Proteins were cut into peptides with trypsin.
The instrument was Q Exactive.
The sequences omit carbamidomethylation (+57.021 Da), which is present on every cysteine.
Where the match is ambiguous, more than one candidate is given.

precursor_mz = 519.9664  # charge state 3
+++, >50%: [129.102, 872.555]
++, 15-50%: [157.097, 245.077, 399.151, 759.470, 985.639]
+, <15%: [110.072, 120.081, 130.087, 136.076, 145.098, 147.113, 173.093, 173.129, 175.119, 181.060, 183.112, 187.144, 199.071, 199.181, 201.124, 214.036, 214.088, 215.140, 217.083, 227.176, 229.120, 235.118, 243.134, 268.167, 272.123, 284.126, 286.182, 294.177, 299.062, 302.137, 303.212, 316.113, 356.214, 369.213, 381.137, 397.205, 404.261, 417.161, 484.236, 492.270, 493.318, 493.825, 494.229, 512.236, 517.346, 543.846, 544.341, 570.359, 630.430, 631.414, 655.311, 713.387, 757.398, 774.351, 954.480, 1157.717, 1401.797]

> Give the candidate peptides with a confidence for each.
- GVDEATIIEILTKR, 99%

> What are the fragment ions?
129.10 [a2] | 145.10 [int(AT-CO)] | 157.10 [b2] | 173.09 [int(AT)] | 175.12 [y1] | 187.14 [int(TI-CO)] | 199.18 [int(II-CO)] | 215.14 [int(TI)] | 217.08 [int(DE-CO)] | 227.18 [int(II)] | 243.13 [int(IE)] | 245.08 [int(DE)] | 272.12 [b3] | 284.13 [int(EAT-H2O)] | 302.14 [int(EAT)] | 303.21 [y2] | 316.11 [int(DEA)] | 404.26 [y3] | 417.16 [int(DEAT)] | 493.32 [y8^2+] | 517.35 [y4] | 543.85 [y9^2+] | 570.36 [y10-H2O^2+] | 630.43 [y5] | 759.47 [y6] | 872.56 [y7] | 985.64 [y8] | 1157.72 [y10] | 1401.80 [y12]

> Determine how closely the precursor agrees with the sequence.
That is an error of 0.0 ppm, since the calculated m/z is 519.9664.